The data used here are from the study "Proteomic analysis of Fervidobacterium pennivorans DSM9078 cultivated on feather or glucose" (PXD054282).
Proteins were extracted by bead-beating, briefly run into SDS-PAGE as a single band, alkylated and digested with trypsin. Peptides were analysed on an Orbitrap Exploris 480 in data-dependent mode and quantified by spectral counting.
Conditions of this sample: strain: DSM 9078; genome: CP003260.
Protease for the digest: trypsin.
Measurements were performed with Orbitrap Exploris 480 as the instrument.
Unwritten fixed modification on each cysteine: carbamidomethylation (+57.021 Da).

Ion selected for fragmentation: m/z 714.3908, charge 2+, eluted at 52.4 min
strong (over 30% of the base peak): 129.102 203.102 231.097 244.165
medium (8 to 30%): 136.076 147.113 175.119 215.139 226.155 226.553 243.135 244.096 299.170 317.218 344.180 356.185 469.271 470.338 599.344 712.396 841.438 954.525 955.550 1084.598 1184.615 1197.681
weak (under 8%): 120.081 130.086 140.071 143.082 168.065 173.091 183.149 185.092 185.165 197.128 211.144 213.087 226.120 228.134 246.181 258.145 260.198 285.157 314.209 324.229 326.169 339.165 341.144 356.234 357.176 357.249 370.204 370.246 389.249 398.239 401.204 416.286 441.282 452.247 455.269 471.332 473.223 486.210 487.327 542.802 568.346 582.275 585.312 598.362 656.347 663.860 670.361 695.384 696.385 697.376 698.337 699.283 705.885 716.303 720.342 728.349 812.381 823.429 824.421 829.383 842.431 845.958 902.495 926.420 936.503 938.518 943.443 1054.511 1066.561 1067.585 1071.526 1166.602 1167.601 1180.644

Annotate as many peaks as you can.
147.113: y1 +K
244.165: y2 +P
357.249: y3 +I
955.550: y8
1084.598: y9 +E
542.802: y9(2+)
1197.681: y10 +L
599.344: y10(2+)
663.860: y11(2+) +E
231.097: b2 +TE
344.180: b3 +L
473.223: b4 +E
716.303: b6 +NE
829.383: b7 +L
943.443: b8 +N
1071.526: b9 +K
1184.615: b10 +I
129.102: y1-H2O
130.086: y1-NH3
226.155: y2-H2O
938.518: y8-NH3
469.271: y8-H2O(2+)
1180.644: y10-NH3
213.087: b2-H2O
326.169: b3-H2O
699.283: b6-NH3
926.420: b8-NH3
1054.511: b9-NH3
1166.602: b10-H2O
1167.601: b10-NH3
203.102: a2
705.885: prec-NH3(2+)
183.149: IP-CO internal
211.144: IP internal
215.139: EL-CO internal
228.134: LN internal
243.135: EL internal
339.165: LEN-H2O internal
357.176: LEN internal

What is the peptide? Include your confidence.
TELENELNKIPK
P(correct): 99%

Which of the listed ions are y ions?
y1, y2, y3, y8, y9, y10 and y11.